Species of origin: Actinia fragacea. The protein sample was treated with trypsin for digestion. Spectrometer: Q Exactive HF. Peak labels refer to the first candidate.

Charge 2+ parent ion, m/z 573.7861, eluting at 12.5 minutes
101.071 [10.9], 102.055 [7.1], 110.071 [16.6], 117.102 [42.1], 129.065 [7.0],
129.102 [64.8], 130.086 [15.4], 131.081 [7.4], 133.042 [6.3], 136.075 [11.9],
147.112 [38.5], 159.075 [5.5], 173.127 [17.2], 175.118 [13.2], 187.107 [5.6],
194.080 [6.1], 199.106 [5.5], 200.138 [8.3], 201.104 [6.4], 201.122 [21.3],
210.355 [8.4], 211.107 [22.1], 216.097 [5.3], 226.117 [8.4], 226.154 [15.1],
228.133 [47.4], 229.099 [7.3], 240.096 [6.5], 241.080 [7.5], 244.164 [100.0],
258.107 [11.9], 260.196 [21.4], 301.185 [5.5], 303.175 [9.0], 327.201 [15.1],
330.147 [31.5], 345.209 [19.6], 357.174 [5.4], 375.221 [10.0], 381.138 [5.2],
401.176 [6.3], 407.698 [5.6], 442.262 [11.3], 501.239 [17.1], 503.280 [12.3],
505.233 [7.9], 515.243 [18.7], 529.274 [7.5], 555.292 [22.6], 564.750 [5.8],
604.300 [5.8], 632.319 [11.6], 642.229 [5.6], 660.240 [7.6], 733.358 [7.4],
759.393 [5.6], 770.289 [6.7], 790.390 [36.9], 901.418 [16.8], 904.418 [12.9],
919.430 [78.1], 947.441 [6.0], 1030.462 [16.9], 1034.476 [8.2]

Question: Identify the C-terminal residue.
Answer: Residue: lysine (K).

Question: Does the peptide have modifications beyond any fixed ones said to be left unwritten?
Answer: None to report.

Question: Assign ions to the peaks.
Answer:
147.112	y1+
260.196	y2+
375.221	y3+
503.280	y4+
632.319	y5+
790.390	y7+
919.430	y8+
228.133	b2+
357.174	b3+
515.243	b5+
129.102	y1-H2O+
130.086	y1-NH3+
901.418	y8-H2O+
1030.462	y9-NH3+
211.107	b2-NH3+
200.138	a2+
101.071	immonium Q
102.055	immonium E

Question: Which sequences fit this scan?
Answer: VQEGTEQDIK (confident)

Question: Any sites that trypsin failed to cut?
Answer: No missed cleavages.

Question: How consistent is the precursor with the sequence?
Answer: Error +1.1 ppm vs. calculated m/z 573.7855.

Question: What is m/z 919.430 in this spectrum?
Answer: At m/z 919.430 the ion is y8+, which denotes the last 8 residues (EGTEQDIK), charge 1+.